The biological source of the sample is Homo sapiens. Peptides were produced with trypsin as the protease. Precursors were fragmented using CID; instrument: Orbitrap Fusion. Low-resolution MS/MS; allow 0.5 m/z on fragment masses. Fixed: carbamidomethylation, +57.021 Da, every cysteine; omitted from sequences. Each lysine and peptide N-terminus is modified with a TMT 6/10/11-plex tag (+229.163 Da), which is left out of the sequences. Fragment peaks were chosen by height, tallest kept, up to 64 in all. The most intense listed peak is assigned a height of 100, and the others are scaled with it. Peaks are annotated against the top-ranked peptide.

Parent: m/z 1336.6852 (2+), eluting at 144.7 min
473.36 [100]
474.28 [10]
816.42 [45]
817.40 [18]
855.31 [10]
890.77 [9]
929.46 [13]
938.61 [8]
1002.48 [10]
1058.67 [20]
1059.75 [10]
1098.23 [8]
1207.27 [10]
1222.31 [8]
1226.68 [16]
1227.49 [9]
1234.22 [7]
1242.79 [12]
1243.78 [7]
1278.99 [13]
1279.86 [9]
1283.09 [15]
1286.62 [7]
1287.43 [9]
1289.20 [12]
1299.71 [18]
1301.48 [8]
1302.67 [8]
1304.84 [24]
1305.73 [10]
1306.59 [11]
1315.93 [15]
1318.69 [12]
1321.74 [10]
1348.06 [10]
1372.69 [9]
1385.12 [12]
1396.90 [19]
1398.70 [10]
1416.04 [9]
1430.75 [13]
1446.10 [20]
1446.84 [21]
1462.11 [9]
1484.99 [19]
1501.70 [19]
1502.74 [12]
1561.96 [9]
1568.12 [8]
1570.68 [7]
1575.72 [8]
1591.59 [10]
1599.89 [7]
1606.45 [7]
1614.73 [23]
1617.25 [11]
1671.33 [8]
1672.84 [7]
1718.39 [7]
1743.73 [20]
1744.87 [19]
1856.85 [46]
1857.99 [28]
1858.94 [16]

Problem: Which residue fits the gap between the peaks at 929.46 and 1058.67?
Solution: The observed gap, 129.21, agrees with the residue mass of glutamate (E), 129.04.

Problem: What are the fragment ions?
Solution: 473.36 y2 | 816.42 y5 | 929.46 y6 | 1058.67 y7 | 1242.79 y9 | 1484.99 y11 | 855.31 b5 | 1002.48 b6 | 1301.48 b9 | 1430.75 b10 | 1501.70 b11 | 1614.73 b12 | 1743.73 b13 | 1856.85 b14 | 474.28 y2 isotope | 817.40 y5 isotope | 1059.75 y7 isotope | 1243.78 y9 isotope | 1302.67 b9 isotope | 1502.74 b11 isotope | 1744.87 b13 isotope | 1857.99 b14 isotope

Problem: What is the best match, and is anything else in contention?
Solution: EYFGEFGEIEAIELPMDPK (99%)

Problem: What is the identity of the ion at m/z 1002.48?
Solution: The peak at m/z 1002.48 is b6: the first 6 residues (EYFGEF), charge 1+.

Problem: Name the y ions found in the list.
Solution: y2, y5, y6, y7, y9 and y11.